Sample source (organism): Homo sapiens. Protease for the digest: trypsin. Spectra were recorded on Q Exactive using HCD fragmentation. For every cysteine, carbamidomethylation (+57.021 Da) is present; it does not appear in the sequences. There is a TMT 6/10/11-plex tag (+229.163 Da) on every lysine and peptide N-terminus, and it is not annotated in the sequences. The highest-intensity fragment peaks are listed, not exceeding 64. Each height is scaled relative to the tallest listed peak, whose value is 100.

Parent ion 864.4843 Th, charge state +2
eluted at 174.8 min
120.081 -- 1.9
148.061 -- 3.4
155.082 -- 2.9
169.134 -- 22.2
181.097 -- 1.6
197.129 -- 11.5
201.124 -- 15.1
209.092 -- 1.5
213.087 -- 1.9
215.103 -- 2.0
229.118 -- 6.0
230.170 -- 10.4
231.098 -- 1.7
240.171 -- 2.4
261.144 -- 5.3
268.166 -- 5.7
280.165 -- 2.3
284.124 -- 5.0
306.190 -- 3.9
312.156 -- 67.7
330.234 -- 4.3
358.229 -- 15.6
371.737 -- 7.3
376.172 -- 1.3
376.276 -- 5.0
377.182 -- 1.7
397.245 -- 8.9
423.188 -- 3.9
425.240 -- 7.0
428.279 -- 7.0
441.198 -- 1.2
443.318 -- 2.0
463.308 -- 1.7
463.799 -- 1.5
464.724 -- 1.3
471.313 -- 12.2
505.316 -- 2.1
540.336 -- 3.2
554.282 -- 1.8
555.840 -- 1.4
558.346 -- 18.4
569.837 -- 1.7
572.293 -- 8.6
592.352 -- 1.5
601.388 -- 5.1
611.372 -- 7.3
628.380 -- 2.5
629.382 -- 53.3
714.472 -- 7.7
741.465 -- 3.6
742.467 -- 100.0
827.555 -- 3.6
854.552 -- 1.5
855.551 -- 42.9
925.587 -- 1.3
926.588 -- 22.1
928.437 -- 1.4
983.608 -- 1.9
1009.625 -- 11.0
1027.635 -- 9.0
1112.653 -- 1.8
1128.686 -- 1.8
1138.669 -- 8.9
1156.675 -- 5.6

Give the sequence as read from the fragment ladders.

The precursor is at m/z 864.4843, its charge is 2+, and its neutral mass is 1726.954 Da.

The y series is read from the C-terminus and starts from water plus a proton (19.018):
y1 148.061: +129.043 = E
y2 261.144: +113.083 = L/I
y3 376.172: +115.028 = D
y5 572.293: +196.121 = a gap, perhaps P + V
Mass difference, last y ion to MH+: 1155.67 = a stretch that the mass alone does not identify

b ladder, starting at 1.007 for a proton, read from the N-terminus:
b1 358.229: +357.222 = Q with the terminal +229.16
b2 471.313: +113.084 = L/I
b3 558.346: +87.033 = S
b4 629.382: +71.036 = A
b5 742.467: +113.085 = L/I
b6 855.551: +113.084 = L/I
b7 926.588: +71.037 = A
b8 1027.635: +101.047 = T
b9 1156.675: +129.040 = E

Sequence with mass gaps: QLSALLATE<gap 196.121>DLE. L is written for L/I.

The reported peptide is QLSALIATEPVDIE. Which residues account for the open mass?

Gap 196.121 -> PV (196.121)
Peptide mass: 1726.956 Da (calculated).

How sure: secure
Interpreted peaks: 148.061 -> y1, 169.134 -> int. PV-CO, 197.129 -> int. PV, 201.124 -> int. LS, 213.087 -> int. TE-H2O, 215.103 -> int. VD, 229.118 -> int. DI, 230.170 -> intact tag, 231.098 -> int. TE, 261.144 -> y2, 312.156 -> int. PVD, 330.234 -> a1, 358.229 -> b1, 376.172 -> y3, 425.240 -> int. PVDI, 441.198 -> int. EPVD, 443.318 -> a2, 471.313 -> b2, 540.336 -> b3-H2O, 554.282 -> y5-H2O, 558.346 -> b3, 572.293 -> y5, 601.388 -> a4, 611.372 -> b4-H2O, 629.382 -> b4, 714.472 -> a5, 742.467 -> b5, 827.555 -> a6, 855.551 -> b6, 926.588 -> b7, 1009.625 -> b8-H2O, 1027.635 -> b8, 1128.686 -> a9, 1138.669 -> b9-H2O, 1156.675 -> b9